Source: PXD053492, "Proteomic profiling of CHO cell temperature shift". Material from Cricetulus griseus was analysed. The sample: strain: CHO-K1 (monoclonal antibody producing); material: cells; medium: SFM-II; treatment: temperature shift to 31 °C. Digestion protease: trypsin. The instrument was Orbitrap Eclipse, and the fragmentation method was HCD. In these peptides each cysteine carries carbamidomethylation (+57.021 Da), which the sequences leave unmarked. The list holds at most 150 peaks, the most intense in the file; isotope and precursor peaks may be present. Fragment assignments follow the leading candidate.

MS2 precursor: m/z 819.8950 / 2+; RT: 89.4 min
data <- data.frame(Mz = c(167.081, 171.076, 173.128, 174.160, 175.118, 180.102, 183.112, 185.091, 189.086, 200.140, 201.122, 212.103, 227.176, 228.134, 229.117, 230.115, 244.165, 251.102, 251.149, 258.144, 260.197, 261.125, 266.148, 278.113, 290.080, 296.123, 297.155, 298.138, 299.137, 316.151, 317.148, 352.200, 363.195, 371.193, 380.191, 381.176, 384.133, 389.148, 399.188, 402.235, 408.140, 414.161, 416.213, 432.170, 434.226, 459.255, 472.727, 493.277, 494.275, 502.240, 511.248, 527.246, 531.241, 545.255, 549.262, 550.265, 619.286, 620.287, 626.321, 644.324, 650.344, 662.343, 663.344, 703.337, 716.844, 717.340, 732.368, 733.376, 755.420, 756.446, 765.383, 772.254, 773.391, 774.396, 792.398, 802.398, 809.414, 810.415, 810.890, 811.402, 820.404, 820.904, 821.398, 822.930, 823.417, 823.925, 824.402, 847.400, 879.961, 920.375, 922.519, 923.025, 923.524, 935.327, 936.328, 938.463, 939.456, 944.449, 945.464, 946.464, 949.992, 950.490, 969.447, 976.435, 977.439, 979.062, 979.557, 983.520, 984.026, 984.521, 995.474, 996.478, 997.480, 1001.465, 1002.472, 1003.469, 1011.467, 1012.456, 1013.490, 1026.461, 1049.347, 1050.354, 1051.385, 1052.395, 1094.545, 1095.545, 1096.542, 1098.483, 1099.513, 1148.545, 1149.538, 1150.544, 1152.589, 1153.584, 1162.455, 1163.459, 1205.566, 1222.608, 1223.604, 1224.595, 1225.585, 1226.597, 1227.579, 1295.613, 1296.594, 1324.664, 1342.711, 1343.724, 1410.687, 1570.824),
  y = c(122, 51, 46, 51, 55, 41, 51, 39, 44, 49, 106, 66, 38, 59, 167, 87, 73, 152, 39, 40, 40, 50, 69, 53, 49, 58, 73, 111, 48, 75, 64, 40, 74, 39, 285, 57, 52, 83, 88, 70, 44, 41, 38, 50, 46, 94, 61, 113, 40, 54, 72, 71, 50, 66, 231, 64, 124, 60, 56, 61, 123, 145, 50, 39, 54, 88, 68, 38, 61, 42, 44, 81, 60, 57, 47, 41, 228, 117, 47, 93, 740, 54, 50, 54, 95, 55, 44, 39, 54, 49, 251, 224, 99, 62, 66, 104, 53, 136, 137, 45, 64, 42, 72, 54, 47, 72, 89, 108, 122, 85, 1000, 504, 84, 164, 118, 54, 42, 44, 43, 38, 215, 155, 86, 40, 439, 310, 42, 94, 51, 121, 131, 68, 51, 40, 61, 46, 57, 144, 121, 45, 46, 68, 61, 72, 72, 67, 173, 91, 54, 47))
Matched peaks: 175.118 y1 +R | 363.195 y3 +ST | 549.262 y5 +GE | 662.343 y6 +L | 809.414 y7 +F | 938.463 y8 +E | 995.474 y9 +G | 1094.545 y10 +V | 1222.608 y11 +Q | 1410.687 y13 +ST | 229.117 b2 +LD | 316.151 b3 +S | 545.255 b5 +TQ | 644.324 b6 +V | 792.398 y7-NH3 | 1205.566 y11-NH3 | 298.138 b3-H2O | 399.188 b4-H2O | 527.246 b5-H2O | 626.321 b6-H2O | 201.122 a2 | 810.890 parent-H2O++ | 317.148 internal-STQ | 416.213 internal-STQV | 432.170 internal-DSTQ | 550.265 y5 iso1 | 663.344 y6 iso1 | 810.415 y7 iso1 | 996.478 y9 iso1 | 997.480 y9 iso2 | 1095.545 y10 iso1 | 1096.542 y10 iso2 | 1223.604 y11 iso1
Leading candidate: LDSTQVGEFLGESTR, probability 99%
PTMs: none | Error: -8.7 ppm | Intensity explained: 34% | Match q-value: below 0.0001 | Precursor neutral mass: 1637.775 Da
Further peaks fit a co-eluting peptide: DMHGDSEYNIM[+15.9949]FGPDICGPGTK/3 at m/z 819.67, with 384.133 b3 | 402.235 y4 | 459.255 y5 | 619.286 y6 | 732.368 y7 | 772.254 b7 | 847.400 y8 | 944.449 y9 | 1001.465 y10 | 1148.545 y11